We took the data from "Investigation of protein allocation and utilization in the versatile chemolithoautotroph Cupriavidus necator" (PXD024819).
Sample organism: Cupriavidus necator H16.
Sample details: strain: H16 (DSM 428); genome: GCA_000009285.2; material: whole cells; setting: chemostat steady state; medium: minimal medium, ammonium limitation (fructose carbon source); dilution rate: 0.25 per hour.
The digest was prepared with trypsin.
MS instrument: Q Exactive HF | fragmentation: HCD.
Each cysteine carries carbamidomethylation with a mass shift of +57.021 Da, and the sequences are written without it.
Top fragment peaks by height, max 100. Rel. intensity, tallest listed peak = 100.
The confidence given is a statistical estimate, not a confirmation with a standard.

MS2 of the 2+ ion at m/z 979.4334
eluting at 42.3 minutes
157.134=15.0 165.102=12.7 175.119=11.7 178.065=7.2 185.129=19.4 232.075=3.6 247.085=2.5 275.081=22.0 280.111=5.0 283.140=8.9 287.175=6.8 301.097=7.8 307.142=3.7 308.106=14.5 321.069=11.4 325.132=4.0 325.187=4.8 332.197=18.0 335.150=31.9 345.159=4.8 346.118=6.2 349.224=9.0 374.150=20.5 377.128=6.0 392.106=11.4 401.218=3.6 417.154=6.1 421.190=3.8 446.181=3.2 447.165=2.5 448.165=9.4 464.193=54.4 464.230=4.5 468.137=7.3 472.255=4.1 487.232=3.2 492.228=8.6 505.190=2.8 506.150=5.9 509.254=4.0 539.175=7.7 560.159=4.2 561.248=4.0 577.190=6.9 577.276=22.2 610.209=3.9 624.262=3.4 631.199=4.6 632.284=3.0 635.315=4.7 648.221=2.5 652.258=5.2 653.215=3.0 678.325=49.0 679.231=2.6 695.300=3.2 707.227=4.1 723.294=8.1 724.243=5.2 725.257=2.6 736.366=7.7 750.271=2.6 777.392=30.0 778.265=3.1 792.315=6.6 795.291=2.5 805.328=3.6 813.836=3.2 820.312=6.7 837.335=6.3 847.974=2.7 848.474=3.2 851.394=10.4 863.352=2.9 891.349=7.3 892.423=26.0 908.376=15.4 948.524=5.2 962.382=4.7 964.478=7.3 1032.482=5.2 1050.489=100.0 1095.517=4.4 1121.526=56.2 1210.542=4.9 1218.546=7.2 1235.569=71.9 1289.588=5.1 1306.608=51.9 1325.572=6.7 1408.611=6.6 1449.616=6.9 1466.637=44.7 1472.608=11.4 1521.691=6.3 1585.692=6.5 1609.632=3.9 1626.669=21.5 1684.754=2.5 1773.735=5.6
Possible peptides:
  ALFCCANAASDVTIECR (confident)
Formula: C79H128N24O28S3; Calculated monoisotopic mass: 1956.8492 Da; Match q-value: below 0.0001; Protein: 2-Polyprenylphenol hydroxylase (H16_A3024, Q0K7C2); Observed mass: 1956.852 Da
What each peak is:
y9: 1050.489
y11: 1235.569
y10: 1121.526
y3: 464.193
y12: 1306.608
y5: 678.325
y13: 1466.637
y2: 335.150
y6: 777.392
y7: 892.423
y4: 577.276
y14: 1626.669
b2: 185.129
b3: 332.197
b8: 908.376
a2: 157.134
int. FC: 308.106
y1: 175.119
int. CC: 321.069
int. CCA: 392.106
b4: 492.228
b6: 723.294
int. FCCA: 539.175
int. FCC: 468.137
b8-NH3: 891.349
y11-NH3: 1218.546
y13-NH3: 1449.616
b7-NH3: 820.312
b7: 837.335
int. CAN: 346.118
int. CANA: 417.154
int. CCAN: 506.150
y15: 1773.735
b5: 652.258
y9-H2O: 1032.482
y12-NH3: 1289.588
int. FC-CO: 280.111
b9-NH3: 962.382
a4: 464.230
y14-NH3: 1609.632
int. LFC: 421.190
y14-NH3(2+): 805.328
int. CA: 232.075
a5: 624.262
y14(2+): 813.836
y3-H2O: 446.181
a6: 695.300
y3-NH3: 447.165